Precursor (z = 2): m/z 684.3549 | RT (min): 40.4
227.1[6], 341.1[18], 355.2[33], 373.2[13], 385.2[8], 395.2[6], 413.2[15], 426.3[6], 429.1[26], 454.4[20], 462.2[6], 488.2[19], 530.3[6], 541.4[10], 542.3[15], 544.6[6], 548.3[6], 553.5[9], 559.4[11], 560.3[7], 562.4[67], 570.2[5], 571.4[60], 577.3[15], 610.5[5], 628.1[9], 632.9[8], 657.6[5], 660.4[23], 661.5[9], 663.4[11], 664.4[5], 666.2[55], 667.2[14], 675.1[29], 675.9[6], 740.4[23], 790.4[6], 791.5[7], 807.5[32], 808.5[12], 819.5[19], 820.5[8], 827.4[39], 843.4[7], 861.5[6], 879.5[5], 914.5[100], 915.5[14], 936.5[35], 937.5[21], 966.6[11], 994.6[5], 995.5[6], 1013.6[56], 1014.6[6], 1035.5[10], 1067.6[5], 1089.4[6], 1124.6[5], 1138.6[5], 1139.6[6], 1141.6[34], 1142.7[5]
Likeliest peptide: LIQVSSYDESVK
Est. probability: 99%
Next best: -
Elemental formula: C60H98N14O22
Monoisotopic mass: 1366.6980 Da
Precursor error: -2.0 ppm
Intensity explained: 45%
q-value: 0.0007
Protein's organism: Butyrivibrio fibrisolvens
Observed mass: 1366.695 Da
Residues whose order the peaks leave open: S10-K12
Fragment matches: b2 = 227.1; b3 = 355.2; a4 = 426.3; b4 = 454.4; y4 = 462.2; b5 = 541.4; y10++ = 571.4; y5 = 577.3; b6-H2O = 610.5; y11++ = 628.1; y6 = 740.4; b7 = 791.5; y7 = 827.4; y8 = 914.5; y8 iso1 = 915.5; y9-H2O = 995.5; y9 = 1013.6; y9 iso1 = 1014.6; b9 = 1035.5; y10-NH3 = 1124.6; y10 = 1141.6; y10 iso1 = 1142.7

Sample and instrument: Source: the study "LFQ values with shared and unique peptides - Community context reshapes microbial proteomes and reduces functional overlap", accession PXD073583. Sample details: medium: YCFA medium. Digestion: trypsin. For these spectra the fragmentation method was CID. MS2 resolution: low (0.5 m/z tolerance).